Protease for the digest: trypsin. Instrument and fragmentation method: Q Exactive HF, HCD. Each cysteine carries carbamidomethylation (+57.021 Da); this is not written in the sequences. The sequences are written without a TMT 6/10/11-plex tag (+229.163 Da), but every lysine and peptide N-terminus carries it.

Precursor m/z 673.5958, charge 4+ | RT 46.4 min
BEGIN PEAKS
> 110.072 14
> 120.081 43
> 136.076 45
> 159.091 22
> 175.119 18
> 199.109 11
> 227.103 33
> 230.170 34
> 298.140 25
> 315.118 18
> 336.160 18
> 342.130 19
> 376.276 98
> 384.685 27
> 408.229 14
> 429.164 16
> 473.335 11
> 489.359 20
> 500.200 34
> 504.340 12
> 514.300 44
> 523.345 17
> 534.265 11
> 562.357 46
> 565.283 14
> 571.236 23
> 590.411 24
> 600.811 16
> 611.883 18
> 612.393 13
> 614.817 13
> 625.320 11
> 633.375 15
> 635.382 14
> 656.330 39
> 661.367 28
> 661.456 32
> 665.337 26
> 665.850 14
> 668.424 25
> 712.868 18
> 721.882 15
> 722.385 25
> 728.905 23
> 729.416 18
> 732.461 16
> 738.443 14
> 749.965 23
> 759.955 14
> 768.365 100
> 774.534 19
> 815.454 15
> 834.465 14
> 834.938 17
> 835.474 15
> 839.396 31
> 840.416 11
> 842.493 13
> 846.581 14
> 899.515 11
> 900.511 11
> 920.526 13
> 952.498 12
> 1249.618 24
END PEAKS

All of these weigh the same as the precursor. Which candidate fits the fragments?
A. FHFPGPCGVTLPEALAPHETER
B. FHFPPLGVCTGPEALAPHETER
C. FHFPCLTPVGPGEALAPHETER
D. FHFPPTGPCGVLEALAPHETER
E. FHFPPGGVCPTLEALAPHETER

It's A: FHFPGPCGVTLPEALAPHETER.

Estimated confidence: 99%
Peak annotations:
110.072 → imm H
120.081 → imm F
175.119 → y1
230.170 → cleaved tag
298.140 → int. PEA
336.160 → y5^2
384.685 → y6^2
408.229 → b5^2
514.300 → b2
565.283 → b8^2
614.817 → b9^2
625.320 → y11^2
633.375 → a3
656.330 → b10-H2O^2
661.367 → b3
665.337 → b10^2
712.868 → b11-H2O^2
721.882 → b11^2
722.385 → b11^2+i
768.365 → y6
815.454 → b5
834.938 → b13^2
839.396 → y7
952.498 → y8
1249.618 → y11